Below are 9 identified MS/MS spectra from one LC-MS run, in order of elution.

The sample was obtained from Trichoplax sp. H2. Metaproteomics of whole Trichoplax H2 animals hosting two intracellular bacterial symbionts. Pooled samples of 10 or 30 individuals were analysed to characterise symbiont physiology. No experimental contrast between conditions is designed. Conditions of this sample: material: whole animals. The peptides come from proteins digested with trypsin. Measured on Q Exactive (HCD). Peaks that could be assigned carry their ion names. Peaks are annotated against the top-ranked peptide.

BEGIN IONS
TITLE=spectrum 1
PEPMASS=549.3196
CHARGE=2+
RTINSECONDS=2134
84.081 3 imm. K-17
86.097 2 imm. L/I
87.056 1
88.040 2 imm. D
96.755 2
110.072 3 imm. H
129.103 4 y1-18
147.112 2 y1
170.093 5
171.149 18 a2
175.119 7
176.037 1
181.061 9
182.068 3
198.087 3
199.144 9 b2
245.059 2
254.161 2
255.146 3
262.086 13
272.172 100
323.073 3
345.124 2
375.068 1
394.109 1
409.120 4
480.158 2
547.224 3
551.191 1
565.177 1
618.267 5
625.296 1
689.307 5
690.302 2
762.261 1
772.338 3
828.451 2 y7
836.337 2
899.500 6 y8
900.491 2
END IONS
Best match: VVASTDIHKK - strong
Mass error: +0.5 ppm | Intensity explained: 21%
Probable co-eluting peptide: NM[+15.9949]M[+15.9949]AAC[+57.0215]DPR, charge 2, m/z 549.21; its peaks: 175.119: y1, 262.086: b2, 272.172: y2, 409.120: b3, 480.158: b4, 618.267: y5, 689.307: y6, 836.337: y7

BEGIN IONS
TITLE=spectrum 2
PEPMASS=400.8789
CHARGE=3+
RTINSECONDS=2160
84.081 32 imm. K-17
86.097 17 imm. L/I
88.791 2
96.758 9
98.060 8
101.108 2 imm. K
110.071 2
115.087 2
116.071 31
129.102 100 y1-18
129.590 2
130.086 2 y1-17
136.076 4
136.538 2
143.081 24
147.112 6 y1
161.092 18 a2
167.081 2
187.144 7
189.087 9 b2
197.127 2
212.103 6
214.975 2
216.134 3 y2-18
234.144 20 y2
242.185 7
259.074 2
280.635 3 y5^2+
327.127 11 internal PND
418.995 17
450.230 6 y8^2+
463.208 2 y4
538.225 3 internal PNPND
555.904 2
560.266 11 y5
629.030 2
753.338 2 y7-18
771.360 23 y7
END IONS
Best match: STIKPNPNDSK - very strong
Mass error: +0.2 ppm | Intensity explained: 67%

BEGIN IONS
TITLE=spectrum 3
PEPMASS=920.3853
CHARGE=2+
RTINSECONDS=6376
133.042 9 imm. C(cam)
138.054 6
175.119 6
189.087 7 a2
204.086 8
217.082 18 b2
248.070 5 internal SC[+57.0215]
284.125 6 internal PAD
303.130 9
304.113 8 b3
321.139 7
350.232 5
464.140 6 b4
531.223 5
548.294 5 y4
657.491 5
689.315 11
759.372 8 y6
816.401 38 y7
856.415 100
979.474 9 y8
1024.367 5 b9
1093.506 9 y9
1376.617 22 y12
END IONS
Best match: TDSC[+57.0215]PADNYGPNC[+57.0215]QLK - very strong
Mass error: -0.2 ppm | Intensity explained: 49%

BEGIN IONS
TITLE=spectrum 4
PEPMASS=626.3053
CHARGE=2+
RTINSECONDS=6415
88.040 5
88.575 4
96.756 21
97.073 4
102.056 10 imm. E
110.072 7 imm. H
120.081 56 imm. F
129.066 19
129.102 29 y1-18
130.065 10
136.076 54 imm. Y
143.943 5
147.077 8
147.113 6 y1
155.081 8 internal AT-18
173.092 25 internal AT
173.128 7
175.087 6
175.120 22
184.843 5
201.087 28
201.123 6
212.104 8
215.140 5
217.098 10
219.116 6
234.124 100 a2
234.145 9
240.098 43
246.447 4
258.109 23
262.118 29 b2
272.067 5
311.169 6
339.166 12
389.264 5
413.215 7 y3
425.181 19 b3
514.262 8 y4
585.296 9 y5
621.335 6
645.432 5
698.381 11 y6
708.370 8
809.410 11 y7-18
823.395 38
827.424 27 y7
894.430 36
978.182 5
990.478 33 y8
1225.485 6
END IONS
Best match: NFYELATHEK - very strong
Mass error: +2.3 ppm | Intensity explained: 54%

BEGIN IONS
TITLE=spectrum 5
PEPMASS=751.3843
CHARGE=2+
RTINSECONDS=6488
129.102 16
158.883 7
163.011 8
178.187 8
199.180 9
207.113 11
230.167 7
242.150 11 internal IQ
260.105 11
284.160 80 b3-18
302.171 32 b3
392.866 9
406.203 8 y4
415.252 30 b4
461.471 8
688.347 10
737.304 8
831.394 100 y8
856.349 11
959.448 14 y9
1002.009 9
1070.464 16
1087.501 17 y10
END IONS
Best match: STLIQQPNDVSGSR - strong
Mass error: +0.5 ppm | Intensity explained: 67%

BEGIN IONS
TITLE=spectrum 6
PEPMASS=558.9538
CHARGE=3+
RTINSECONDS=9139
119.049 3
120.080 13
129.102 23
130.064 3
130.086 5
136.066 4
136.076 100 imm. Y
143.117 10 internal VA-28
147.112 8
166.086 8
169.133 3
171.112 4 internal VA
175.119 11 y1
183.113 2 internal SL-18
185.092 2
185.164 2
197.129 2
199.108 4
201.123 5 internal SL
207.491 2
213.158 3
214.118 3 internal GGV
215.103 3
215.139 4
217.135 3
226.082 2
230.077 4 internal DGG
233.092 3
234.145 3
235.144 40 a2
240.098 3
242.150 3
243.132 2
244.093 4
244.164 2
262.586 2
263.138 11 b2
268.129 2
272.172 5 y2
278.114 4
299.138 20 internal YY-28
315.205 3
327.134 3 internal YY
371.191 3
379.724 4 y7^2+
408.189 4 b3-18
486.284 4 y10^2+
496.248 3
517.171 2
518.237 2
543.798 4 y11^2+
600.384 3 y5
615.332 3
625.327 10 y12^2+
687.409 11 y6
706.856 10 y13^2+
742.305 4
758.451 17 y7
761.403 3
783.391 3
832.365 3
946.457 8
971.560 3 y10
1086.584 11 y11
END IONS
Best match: VYYYDGGVASSLKPR - very strong
Mass error: -1.0 ppm | Intensity explained: 65%

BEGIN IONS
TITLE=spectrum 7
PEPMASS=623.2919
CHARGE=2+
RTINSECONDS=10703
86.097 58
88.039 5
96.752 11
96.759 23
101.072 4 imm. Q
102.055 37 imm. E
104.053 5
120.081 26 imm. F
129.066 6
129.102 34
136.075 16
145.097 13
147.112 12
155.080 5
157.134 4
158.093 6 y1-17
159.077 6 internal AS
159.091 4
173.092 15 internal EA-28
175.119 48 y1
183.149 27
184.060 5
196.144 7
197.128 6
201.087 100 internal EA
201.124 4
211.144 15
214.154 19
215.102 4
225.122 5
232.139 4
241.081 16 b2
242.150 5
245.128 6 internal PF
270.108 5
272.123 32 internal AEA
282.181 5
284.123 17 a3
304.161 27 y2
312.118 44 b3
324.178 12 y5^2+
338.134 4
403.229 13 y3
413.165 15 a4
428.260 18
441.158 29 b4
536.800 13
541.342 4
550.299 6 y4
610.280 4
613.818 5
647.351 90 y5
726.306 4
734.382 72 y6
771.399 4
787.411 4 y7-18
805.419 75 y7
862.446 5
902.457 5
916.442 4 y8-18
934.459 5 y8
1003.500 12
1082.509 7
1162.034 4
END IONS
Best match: [-17.0265]-QEAEASPFVER - very strong
Mass error: +1.5 ppm | Intensity explained: 64%

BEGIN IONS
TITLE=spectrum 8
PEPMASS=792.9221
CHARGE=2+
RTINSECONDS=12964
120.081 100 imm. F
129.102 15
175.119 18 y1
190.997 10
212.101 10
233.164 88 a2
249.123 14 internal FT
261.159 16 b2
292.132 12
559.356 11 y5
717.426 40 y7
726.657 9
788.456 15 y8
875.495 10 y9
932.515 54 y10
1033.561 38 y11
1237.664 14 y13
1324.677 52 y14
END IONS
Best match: FISGFTGSAGTAIVTR - very strong
Mass error: -0.7 ppm | Intensity explained: 89%

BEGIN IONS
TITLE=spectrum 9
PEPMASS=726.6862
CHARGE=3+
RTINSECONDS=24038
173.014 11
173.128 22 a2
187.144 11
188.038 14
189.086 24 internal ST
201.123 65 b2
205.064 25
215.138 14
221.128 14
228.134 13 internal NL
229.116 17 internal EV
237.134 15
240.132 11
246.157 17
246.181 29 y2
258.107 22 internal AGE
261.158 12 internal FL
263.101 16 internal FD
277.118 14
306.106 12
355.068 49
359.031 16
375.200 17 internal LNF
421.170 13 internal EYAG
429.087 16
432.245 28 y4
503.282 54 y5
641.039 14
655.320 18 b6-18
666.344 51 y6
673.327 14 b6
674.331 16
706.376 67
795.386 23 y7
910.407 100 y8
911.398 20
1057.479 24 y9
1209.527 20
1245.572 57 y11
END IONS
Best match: LSMNLNFLSTFDEYAGEVK - very strong
Mass error: +0.8 ppm | Intensity explained: 62%